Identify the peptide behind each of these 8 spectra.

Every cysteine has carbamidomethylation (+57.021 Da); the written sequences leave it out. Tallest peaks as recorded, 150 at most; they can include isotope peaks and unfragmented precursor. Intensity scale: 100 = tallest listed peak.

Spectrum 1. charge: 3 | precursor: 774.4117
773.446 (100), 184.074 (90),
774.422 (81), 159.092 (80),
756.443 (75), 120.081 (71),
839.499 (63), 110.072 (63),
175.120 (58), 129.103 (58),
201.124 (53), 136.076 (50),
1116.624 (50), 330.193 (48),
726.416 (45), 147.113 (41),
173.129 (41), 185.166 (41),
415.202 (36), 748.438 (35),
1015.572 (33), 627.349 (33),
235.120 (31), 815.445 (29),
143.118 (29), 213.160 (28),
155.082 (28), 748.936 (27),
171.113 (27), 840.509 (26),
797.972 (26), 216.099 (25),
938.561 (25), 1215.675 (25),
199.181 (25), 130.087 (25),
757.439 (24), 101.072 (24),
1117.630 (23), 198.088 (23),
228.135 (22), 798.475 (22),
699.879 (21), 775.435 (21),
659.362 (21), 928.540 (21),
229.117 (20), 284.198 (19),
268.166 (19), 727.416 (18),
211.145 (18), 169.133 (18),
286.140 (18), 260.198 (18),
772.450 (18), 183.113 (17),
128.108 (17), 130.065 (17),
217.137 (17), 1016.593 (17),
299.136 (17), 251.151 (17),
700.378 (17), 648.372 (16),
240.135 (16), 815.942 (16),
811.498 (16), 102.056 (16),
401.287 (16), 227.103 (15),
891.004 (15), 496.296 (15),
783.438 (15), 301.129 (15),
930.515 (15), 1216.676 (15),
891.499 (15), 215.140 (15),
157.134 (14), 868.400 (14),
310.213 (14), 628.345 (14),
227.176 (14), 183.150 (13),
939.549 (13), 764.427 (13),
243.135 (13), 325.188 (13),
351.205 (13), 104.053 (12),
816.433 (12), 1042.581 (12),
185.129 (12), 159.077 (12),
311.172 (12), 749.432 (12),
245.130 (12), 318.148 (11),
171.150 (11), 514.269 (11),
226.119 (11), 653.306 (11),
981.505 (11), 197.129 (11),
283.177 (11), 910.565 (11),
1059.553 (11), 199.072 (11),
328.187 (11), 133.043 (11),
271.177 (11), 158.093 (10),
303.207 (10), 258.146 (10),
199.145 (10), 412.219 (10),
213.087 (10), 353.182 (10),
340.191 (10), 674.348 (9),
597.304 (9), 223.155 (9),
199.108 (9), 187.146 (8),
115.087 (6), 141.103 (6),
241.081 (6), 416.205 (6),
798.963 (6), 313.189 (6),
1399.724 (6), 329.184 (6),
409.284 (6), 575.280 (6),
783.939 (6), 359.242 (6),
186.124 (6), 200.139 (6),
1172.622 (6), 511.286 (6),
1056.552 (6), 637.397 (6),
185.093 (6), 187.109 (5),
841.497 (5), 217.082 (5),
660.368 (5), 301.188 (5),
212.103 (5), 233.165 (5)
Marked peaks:
mz,ion
175.12,y1+
359.24,y3+
496.30,y4+
659.36,y5+
772.45,y6+
928.54,y8+
1015.57,y9+
1116.62,y10+
815.45,y15++
201.12,b2+
258.15,b3+
158.09,y1-NH3+
271.18,y2-NH3+
183.11,b2-H2O+
240.14,b3-H2O+
511.29,b6-H2O+
674.35,b7-H2O+
173.13,a2+
774.42,precursor+++
198.09,int TGG-H2O
216.10,int TGG
268.17,int PGL
318.15,int YPG
329.18,int GGTL
415.20,int PGLM(ox)
514.27,int PGLM(ox)V
104.05,imm(M)
110.07,imm(H)
136.08,imm(Y)
416.21,int PGLM(ox) isotope
660.37,y5+ isotope
815.94,y15++ isotope
1117.63,y10+ isotope
Assignment: VTGGTLYPGLM(ox)VTSGVIYHALR
Confidence: confident, 99%
Alternative assignments: none in contention
Mods: oxidation on M11
Calculated monoisotopic mass: 2320.2249 Da
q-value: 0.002
Stretches of unproven order: V1-T2, G4-Y7, P8-V12, G15-V16, A20-L21

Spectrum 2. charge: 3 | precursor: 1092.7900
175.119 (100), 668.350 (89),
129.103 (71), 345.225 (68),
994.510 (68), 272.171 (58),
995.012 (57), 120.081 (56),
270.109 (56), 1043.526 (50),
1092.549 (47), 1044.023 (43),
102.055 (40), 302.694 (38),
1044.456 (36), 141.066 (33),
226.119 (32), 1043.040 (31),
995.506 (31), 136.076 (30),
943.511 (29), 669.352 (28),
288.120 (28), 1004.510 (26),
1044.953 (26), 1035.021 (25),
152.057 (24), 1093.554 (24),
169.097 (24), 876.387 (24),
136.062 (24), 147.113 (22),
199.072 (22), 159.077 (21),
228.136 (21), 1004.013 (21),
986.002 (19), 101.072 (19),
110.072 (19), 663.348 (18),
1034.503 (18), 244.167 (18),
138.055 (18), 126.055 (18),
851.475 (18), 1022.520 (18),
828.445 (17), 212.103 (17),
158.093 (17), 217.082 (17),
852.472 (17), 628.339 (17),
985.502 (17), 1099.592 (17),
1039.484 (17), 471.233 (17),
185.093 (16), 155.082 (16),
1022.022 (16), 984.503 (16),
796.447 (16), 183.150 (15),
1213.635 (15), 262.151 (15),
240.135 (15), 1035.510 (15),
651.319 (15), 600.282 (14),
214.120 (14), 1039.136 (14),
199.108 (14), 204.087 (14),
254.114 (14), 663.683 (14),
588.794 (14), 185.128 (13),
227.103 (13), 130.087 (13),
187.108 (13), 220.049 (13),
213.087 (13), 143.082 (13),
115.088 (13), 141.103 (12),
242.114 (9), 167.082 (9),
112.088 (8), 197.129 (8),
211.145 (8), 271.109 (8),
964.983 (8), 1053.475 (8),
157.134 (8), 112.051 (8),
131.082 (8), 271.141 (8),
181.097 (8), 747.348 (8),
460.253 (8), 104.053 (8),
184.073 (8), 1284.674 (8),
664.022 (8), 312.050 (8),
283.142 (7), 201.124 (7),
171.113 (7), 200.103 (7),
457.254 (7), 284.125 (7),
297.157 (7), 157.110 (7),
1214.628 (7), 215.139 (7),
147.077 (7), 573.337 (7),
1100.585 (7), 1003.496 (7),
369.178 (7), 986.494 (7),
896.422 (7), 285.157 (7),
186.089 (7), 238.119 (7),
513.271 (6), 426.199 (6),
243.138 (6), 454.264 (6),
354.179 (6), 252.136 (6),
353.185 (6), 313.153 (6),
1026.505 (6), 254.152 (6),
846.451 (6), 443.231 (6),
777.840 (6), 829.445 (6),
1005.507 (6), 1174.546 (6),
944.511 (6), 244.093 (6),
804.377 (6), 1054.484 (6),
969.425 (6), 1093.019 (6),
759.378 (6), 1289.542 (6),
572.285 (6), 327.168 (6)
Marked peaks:
mz,ion
175.12,y1+
457.25,y4+
668.35,y6+
796.45,y7+
943.51,y8+
1099.59,y10+
1213.64,y11+
1284.67,y12+
471.23,b4+
600.28,b5+
747.35,b6+
876.39,b7+
157.11,y1-H2O+
158.09,y1-NH3+
651.32,y6-NH3+
1044.46,y19-NH3++
572.29,a5+
271.14,int AQA
283.14,int GPQ
101.07,imm(Q)
102.06,imm(E)
104.05,imm(M)
112.09,imm(R-NH3)
120.08,imm(F)
669.35,y6+ isotope
944.51,y8+ isotope
1044.95,y19-NH3++ isotope
1214.63,y11+ isotope
Assignment: ARQDEFEES(ph)DDEDM(ox)AQANGVFKPNGPQR
Confidence: probable, 90%
Alternative assignments: none in contention
Mods: phosphorylation on S9 and oxidation on M14
Calculated monoisotopic mass: 3275.3463 Da
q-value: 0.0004
Stretches of unproven order: A1-D4, E8-Q16, G19-V20, P23-N24, G25-Q27

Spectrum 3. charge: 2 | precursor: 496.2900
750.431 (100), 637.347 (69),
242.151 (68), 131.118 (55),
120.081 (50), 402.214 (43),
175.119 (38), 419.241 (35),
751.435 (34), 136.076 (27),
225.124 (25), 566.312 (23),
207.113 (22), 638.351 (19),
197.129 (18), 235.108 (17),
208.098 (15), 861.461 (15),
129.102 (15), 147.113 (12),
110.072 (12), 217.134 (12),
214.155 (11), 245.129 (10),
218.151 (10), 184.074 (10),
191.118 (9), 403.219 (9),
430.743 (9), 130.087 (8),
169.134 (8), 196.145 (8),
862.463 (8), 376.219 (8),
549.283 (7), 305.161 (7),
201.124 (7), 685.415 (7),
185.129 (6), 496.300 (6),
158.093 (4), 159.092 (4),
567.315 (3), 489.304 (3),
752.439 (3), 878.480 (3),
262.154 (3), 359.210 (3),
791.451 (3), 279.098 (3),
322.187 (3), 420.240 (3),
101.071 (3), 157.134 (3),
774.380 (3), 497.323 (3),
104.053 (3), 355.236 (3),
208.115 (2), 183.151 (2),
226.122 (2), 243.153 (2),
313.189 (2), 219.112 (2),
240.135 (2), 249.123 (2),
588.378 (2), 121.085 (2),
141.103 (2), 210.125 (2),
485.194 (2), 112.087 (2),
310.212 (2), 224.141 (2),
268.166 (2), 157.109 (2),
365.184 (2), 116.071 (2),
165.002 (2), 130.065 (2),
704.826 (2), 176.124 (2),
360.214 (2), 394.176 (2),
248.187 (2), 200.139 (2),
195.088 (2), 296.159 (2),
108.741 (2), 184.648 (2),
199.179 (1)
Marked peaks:
mz,ion
175.12,y1+
322.19,y2+
419.24,y3+
566.31,y4+
637.35,y5+
750.43,y6+
878.48,y7+
242.15,b2+
355.24,b3+
157.11,y1-H2O+
158.09,y1-NH3+
305.16,y2-NH3+
402.21,y3-NH3+
549.28,y4-NH3+
861.46,y7-NH3+
224.14,b2-H2O+
225.12,b2-NH3+
214.16,a2+
157.13,int IA-CO
185.13,int IA
191.12,int AF-CO
217.13,int FP-CO
219.11,int AF
245.13,int FP
313.19,int QIA
101.07,imm(Q)
112.09,imm(R-NH3)
120.08,imm(F)
121.09,imm(F) isotope
176.12,y1+ isotope
243.15,b2+ isotope
403.22,y3-NH3+ isotope
420.24,y3+ isotope
567.32,y4+ isotope
638.35,y5+ isotope
751.44,y6+ isotope
752.44,y6+ 2nd isotope
862.46,y7-NH3+ isotope
Assignment: LQIAFPFR
Confidence: confident, 99%
Alternative assignments: none in contention
Mods: none
Calculated monoisotopic mass: 990.5651 Da
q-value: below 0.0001
Stretches of unproven order: none

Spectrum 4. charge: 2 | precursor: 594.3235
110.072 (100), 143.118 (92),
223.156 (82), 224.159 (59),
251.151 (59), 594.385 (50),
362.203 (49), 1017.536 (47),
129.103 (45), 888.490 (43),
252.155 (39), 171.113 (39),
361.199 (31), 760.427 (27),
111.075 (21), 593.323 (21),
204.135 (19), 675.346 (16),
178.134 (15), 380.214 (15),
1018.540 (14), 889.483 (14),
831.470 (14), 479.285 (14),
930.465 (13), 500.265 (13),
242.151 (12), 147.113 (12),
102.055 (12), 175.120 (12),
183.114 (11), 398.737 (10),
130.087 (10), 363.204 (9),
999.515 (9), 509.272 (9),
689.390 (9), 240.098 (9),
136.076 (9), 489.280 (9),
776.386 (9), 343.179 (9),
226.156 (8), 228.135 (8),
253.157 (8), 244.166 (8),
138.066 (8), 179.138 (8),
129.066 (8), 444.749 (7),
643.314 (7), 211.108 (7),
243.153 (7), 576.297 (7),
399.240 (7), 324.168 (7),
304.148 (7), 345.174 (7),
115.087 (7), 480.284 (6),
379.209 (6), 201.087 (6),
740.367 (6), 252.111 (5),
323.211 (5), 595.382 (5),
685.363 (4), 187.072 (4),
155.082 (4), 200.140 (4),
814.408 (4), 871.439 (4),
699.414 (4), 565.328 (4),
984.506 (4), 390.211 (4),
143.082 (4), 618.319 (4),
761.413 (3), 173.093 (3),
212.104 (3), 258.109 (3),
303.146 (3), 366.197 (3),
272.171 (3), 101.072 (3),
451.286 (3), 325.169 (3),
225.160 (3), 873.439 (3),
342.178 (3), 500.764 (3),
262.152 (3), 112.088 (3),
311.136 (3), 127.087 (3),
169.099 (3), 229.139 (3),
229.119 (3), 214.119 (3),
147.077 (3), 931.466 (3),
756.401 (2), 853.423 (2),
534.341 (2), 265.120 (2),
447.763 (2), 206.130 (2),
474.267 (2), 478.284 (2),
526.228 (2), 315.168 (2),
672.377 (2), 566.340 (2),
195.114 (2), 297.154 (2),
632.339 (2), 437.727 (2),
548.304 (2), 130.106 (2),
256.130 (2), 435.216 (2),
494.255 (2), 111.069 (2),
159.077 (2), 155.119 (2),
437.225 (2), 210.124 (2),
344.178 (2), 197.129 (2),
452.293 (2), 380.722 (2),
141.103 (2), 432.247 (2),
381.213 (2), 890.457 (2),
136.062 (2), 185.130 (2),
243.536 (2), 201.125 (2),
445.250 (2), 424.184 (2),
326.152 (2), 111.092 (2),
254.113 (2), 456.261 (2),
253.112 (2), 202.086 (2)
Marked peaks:
mz,ion
147.11,y1+
204.14,y2+
432.25,y4+
689.39,y6+
760.43,y7+
380.72,y7++
831.47,y8+
888.49,y9+
444.75,y9++
1017.54,y10+
509.27,y10++
171.11,b2+
756.40,b8+
984.51,b10+
129.10,y1-H2O+
130.09,y1-NH3+
315.17,y3-H2O+
999.52,y10-H2O+
500.27,y10-H2O++
143.12,a2+
240.10,int EGA-H2O
258.11,int EGA
102.06,imm(E)
112.09,imm(R-NH3)
130.11,y1-H2O+ isotope
445.25,y9++ isotope
500.76,y10-H2O++ isotope
1018.54,y10+ isotope
Assignment: AVEGAATRVEGK
Confidence: confident, 99%
Alternative assignments: none in contention
Mods: none
Calculated monoisotopic mass: 1186.6306 Da
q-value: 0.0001
Stretches of unproven order: A1-V2, T7-R8, V9-E10

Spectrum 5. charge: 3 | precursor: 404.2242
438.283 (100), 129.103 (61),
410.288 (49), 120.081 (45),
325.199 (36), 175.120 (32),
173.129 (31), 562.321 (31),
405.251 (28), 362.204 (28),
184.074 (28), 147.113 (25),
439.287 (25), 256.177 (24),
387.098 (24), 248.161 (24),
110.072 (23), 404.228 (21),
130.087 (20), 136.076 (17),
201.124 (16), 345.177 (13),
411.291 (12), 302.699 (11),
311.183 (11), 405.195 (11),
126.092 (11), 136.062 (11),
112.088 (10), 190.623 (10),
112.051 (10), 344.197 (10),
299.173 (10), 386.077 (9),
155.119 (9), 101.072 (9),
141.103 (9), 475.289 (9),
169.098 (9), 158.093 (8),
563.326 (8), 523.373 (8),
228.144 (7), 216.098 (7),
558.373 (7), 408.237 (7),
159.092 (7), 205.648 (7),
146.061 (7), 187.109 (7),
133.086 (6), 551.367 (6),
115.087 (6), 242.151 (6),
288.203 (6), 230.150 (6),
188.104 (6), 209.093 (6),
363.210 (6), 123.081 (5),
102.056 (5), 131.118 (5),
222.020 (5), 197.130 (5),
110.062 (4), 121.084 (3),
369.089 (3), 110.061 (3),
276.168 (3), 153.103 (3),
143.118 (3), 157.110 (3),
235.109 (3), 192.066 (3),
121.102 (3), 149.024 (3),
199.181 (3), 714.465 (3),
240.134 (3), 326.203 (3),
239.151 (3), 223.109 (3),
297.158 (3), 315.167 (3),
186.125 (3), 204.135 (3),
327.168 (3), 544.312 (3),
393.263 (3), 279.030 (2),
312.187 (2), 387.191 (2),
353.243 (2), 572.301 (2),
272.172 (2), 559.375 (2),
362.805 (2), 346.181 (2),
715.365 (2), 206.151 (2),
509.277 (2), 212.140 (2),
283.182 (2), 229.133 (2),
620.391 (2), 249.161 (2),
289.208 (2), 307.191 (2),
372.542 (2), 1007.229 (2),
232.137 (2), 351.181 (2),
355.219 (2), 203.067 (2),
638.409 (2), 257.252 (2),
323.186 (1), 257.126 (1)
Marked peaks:
mz,ion
147.11,y1+
248.16,y2+
362.20,y3+
475.29,y4+
562.32,y5+
256.18,b2+
129.10,y1-H2O+
130.09,y1-NH3+
230.15,y2-H2O+
344.20,y3-H2O+
345.18,y3-NH3+
544.31,y5-H2O+
239.15,b2-NH3+
120.08,b2-NH3++
325.20,b3-H3PO4+
438.28,b4-H3PO4+
551.37,b5-H3PO4+
297.16,int SIN-H2O
315.17,int SIN
112.09,imm(R-NH3)
326.20,b3-H3PO4+ isotope
346.18,y3-NH3+ isotope
363.21,y3+ isotope
439.29,b4-H3PO4+ isotope
563.33,y5+ isotope
Assignment: RVS(ph)LLSINTK
Confidence: confident, 99%
Alternative assignments: none in contention
Mods: phosphorylation on S3
Calculated monoisotopic mass: 1209.6482 Da
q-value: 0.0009
Stretches of unproven order: R1-V2, S3-L5

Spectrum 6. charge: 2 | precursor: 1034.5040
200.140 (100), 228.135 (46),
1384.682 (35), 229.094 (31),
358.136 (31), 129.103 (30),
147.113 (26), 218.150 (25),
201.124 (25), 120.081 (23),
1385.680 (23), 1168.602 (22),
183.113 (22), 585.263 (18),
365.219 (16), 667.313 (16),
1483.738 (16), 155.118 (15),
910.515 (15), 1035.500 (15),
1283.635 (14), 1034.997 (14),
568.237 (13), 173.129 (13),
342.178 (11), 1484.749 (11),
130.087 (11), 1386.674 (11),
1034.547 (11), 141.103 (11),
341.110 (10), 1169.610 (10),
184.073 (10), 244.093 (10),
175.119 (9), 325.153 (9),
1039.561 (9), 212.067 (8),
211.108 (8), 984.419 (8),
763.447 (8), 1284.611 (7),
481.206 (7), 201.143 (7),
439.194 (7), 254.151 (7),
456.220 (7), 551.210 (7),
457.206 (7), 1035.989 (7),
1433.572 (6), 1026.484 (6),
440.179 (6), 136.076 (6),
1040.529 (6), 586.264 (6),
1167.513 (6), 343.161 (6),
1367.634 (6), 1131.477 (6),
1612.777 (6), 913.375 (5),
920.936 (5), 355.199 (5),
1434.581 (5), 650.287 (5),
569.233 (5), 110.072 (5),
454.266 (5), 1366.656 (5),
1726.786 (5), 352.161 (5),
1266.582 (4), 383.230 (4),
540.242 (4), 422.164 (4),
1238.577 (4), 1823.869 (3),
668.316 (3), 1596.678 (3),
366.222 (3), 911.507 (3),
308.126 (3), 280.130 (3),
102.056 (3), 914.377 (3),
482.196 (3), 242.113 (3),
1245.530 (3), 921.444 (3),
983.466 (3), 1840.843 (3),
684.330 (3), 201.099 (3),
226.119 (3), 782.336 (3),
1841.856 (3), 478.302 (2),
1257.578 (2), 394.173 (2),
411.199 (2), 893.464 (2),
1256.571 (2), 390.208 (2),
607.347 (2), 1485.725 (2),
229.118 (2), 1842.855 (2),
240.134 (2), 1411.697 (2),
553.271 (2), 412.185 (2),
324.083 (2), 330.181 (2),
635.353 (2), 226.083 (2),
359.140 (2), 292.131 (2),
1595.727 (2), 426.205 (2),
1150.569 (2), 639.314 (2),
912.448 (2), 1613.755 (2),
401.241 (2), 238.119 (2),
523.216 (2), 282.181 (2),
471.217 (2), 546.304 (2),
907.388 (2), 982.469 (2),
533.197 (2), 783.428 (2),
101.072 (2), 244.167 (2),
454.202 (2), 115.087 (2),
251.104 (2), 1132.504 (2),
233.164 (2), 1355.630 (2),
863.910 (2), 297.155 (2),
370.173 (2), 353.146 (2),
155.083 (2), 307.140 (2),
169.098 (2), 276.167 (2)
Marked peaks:
mz,ion
147.11,y1+
218.15,y2+
365.22,y3+
478.30,y4+
607.35,y5+
763.45,y6+
910.52,y7+
1039.56,y8+
1168.60,y9+
1283.64,y10+
1384.68,y11+
1483.74,y12+
1612.78,y13+
863.91,y14++
920.94,y15++
228.14,b2+
342.18,b3+
456.22,b4+
585.26,b5+
684.33,b6+
129.10,y1-H2O+
130.09,y1-NH3+
201.12,y2-NH3+
1366.66,y11-H2O+
1367.63,y11-NH3+
1823.87,y15-NH3+
211.11,b2-NH3+
325.15,b3-NH3+
439.19,b4-NH3+
568.24,b5-NH3+
667.31,b6-NH3+
200.14,a2+
201.10,int NN-CO
226.08,int NE-H2O
229.09,int NN
229.12,int EV
244.09,int NE
343.16,int NEV
358.14,int NNE
457.21,int NNEV
471.22,int INNE
546.30,int FREL
102.06,imm(E)
120.08,imm(F)
201.14,a2+ isotope
359.14,int NNE isotope
366.22,y3+ isotope
586.26,b5+ isotope
668.32,b6-NH3+ isotope
921.44,y15++ isotope
1169.61,y9+ isotope
1385.68,y11+ isotope
1386.67,y11+ 2nd isotope
1484.75,y12+ isotope
Assignment: NINNEVTDEEFRELFAK
Confidence: confident, 99%
Alternative assignments: none in contention
Mods: none
Calculated monoisotopic mass: 2066.9909 Da
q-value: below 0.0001
Stretches of unproven order: N1-I2

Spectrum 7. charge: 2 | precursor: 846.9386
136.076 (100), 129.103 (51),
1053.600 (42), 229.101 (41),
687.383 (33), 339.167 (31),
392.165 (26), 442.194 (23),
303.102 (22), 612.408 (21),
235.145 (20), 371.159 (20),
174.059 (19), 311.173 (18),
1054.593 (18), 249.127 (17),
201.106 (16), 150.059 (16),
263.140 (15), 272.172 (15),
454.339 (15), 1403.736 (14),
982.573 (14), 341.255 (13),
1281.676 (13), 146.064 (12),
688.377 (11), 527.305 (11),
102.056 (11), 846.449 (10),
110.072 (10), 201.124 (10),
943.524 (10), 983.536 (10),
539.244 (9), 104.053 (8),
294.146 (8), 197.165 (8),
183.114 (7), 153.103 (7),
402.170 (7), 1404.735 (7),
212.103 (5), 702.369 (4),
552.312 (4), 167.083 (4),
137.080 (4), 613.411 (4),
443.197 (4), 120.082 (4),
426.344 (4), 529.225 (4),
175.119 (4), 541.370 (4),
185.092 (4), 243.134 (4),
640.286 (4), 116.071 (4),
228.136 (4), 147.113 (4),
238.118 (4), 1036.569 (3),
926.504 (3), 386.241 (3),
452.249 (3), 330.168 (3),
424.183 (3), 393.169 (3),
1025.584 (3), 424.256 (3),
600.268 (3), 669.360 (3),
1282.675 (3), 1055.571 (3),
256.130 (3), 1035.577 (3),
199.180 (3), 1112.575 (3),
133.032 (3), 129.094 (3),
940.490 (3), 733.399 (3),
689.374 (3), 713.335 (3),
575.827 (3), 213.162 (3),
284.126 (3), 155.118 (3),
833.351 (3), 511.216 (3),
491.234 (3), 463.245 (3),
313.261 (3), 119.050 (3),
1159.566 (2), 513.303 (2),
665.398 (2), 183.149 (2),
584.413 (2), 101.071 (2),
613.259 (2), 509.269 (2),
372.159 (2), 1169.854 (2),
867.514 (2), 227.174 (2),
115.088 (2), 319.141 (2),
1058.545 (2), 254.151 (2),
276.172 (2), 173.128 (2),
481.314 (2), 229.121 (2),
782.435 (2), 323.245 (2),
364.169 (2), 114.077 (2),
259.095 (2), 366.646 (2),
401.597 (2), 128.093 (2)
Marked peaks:
mz,ion
147.11,y1+
552.31,y4+
665.40,y5+
926.50,y7+
983.54,y8+
1112.58,y9+
339.17,b3+
452.25,b4+
129.10,y1-H2O+
311.17,a3+
424.26,a4+
101.07,imm(Q)
102.06,imm(E)
120.08,imm(F)
136.08,imm(Y)
137.08,imm(Y) isotope
Assignment: (pyro)-QNLLEEGNFINYKK
Confidence: probable, 90%
Alternative assignments: none in contention
Mods: cyclisation to pyroglutamate on the N-terminus
Calculated monoisotopic mass: 1691.8519 Da
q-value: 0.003
Stretches of unproven order: Q1-L3, N8-F9, N11-K13

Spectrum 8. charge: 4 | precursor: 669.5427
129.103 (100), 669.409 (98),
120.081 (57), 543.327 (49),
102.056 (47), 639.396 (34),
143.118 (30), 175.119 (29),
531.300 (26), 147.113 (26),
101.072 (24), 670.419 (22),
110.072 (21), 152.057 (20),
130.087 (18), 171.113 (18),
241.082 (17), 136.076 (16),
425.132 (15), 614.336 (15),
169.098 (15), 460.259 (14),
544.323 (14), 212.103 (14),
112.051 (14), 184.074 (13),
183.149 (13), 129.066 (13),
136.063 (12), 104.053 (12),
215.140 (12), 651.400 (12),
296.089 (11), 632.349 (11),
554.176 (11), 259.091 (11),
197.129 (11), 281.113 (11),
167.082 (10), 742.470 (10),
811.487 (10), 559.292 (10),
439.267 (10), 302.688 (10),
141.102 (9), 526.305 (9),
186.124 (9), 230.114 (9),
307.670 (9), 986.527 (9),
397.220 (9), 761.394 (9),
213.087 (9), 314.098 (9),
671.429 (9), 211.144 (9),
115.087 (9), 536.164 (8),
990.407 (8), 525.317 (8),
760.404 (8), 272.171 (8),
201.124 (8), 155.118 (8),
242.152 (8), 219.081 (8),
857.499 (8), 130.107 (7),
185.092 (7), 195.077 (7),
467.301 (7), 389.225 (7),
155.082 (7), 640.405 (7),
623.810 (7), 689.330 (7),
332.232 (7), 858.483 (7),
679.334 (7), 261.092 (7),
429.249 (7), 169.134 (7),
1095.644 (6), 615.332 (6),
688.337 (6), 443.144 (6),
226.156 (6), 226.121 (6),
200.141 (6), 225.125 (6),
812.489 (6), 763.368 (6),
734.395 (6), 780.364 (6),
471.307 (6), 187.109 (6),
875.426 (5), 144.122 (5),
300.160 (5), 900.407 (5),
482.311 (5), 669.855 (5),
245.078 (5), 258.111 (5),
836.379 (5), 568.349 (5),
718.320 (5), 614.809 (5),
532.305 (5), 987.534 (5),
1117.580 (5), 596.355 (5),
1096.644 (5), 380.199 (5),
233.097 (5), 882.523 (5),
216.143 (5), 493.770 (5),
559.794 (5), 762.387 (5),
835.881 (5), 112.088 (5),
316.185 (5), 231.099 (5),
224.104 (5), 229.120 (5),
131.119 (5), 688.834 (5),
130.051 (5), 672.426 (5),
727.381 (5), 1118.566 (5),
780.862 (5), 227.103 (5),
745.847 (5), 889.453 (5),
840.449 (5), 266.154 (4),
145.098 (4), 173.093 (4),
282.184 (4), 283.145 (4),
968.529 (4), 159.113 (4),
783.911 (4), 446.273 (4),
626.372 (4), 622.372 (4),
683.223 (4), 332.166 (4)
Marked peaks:
mz,ion
147.11,y1+
332.23,y3+
446.27,y4+
543.33,y5+
272.17,y5++
742.47,y7+
857.50,y8+
429.25,y8++
986.53,y9+
493.77,y9++
1117.58,y10+
559.29,y10++
623.81,y11++
688.34,y12++
745.85,y13++
389.23,b3+
460.26,b4+
531.30,b5+
266.15,b5++
632.35,b6+
760.40,b7+
889.45,b8+
129.10,y1-H2O+
130.09,y1-NH3+
526.31,y5-NH3+
840.45,y8-NH3+
968.53,y9-H2O+
614.81,y11-H2O++
679.33,y12-H2O++
780.36,y14-H3PO4++
467.30,b5-CH4SO+
568.35,b6-CH4SO+
614.34,b6-H2O+
307.67,b6-H2O++
332.17,int LM(ox)A
397.22,int KPNG
101.07,imm(Q)
102.06,imm(E)
104.05,imm(M)
130.11,y1-H2O+ isotope
532.31,b5+ isotope
559.79,y10++ isotope
688.83,y12++ isotope
689.33,y12++ 2nd isotope
780.86,y14-H3PO4++ isotope
987.53,y9+ isotope
Assignment: KLM(ox)AATQEES(ph)DEEMEDAKPNGKK
Confidence: confident, 98%
Alternative assignments: none in contention
Mods: oxidation on M3 and phosphorylation on S10
Calculated monoisotopic mass: 2674.1503 Da
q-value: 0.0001
Stretches of unproven order: K1-M3, E9-S10, A17-K18, G21-K22

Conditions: Source organism: Neurospora crassa. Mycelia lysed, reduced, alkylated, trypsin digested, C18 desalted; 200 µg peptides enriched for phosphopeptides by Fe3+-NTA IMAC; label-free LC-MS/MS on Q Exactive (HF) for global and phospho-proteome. Proteins were digested with trypsin.